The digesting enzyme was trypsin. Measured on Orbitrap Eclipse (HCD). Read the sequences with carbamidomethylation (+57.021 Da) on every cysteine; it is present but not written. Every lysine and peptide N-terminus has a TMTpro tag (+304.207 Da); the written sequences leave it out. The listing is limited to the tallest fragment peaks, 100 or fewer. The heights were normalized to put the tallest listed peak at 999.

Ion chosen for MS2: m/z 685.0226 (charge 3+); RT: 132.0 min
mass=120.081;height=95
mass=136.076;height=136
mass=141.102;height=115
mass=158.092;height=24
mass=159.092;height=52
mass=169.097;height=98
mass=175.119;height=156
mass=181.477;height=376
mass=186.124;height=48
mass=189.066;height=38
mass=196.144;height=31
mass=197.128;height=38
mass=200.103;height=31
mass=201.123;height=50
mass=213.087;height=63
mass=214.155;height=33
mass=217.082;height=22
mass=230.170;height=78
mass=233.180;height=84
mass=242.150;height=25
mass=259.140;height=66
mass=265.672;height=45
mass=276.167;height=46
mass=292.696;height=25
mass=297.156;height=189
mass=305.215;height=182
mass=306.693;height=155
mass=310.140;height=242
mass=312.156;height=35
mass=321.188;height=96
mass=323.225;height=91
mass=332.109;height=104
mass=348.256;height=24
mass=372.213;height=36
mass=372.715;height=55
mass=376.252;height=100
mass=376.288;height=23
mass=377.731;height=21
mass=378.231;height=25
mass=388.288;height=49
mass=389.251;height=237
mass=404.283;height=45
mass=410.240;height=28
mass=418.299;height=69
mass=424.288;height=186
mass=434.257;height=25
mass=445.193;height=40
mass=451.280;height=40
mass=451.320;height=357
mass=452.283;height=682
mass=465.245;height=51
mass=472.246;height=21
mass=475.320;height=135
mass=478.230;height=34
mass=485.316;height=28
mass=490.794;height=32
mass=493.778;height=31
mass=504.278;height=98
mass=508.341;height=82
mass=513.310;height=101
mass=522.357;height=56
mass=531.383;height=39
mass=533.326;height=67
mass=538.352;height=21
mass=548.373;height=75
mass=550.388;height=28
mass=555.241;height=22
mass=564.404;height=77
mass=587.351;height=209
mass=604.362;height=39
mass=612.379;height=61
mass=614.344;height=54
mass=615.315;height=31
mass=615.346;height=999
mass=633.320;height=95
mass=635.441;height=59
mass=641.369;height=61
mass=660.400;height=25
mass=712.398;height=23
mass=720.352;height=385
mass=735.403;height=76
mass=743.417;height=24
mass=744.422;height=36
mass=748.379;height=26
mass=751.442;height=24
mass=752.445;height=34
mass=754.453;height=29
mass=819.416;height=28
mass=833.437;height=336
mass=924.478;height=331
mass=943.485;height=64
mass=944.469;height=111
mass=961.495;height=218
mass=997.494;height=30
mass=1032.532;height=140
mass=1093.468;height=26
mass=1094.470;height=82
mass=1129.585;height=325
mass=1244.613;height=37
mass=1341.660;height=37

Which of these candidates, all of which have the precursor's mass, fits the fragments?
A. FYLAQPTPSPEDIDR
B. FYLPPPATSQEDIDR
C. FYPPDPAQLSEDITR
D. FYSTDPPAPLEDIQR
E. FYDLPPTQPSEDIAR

Option C.

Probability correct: 0.99
Matched peaks: 120.081 imm. F, 136.076 imm. Y, 141.102 internal PA-CO, 158.092 y1-NH3, 169.097 internal PA, 175.119 y1, 186.124 y3-H2O²⁺, 200.103 internal AQ, 201.123 internal LS, 213.087 internal PD, 214.155 internal QL-CO, 217.082 internal SE, 242.150 internal QL, 259.140 y2-NH3, 276.167 y2, 297.156 internal PAQ, 305.215 cleaved tag, 310.140 internal PPD, 332.109 internal SED, 389.251 y3, 410.240 internal PAQL, 424.288 a1, 445.193 internal LSED, 452.283 b1, 472.246 y8-H2O²⁺, 478.230 internal PPDPA, 504.278 y4, 587.351 a2, 615.315 y5-H2O, 615.346 b2, 633.320 y5, 712.398 b3, 720.352 y6, 833.437 y7, 924.478 b5, 943.485 y8-H2O, 944.469 y8-NH3, 961.495 y8, 1032.532 y9, 1129.585 y10, 1244.613 y11, 1341.660 y12